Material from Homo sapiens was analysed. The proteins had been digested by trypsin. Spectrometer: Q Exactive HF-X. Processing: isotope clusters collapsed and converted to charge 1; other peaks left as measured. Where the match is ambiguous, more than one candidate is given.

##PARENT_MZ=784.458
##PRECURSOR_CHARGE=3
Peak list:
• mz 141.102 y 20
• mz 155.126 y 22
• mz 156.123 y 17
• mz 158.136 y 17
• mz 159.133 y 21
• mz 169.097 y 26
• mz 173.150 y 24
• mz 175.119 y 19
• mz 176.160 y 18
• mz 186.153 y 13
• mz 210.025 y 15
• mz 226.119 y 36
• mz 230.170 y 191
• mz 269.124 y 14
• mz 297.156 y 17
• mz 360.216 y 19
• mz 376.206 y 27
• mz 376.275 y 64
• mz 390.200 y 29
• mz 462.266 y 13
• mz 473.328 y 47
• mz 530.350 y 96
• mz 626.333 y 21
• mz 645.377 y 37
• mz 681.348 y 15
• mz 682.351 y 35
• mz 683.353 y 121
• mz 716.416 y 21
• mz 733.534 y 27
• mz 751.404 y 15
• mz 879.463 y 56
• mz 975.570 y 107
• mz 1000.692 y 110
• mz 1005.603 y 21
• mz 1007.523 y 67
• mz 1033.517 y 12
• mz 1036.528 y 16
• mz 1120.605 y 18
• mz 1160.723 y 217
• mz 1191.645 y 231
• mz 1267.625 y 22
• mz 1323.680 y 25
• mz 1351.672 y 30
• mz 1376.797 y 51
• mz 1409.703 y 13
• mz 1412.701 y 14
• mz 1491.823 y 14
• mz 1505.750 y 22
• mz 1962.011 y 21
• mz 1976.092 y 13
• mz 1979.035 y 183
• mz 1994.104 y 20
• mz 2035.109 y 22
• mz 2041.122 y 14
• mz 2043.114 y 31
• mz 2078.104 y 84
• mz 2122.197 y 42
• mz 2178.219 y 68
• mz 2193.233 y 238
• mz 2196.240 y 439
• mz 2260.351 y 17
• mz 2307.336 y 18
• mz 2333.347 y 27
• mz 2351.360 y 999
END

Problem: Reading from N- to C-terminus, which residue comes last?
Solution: Lysine (K).

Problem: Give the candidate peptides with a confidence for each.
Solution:
* (+229.16)-C(+57.02)LK(+229.16)DTDC(+57.02)PGIK(+229.16)K(+229.16): 99%

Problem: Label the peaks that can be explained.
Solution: 376.275 y1, 733.534 y2, 1000.692 y5, 1160.723 y6, 1376.797 y8, 1491.823 y9, 390.200 b1, 975.570 b4, 1191.645 b6, 1351.672 b7, 1505.750 b9, 1976.092 b11, 1323.680 a7, 2351.360 precursor, 230.170 whole tag

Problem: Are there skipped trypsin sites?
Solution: Yes: after K3 and K11 (2 in all).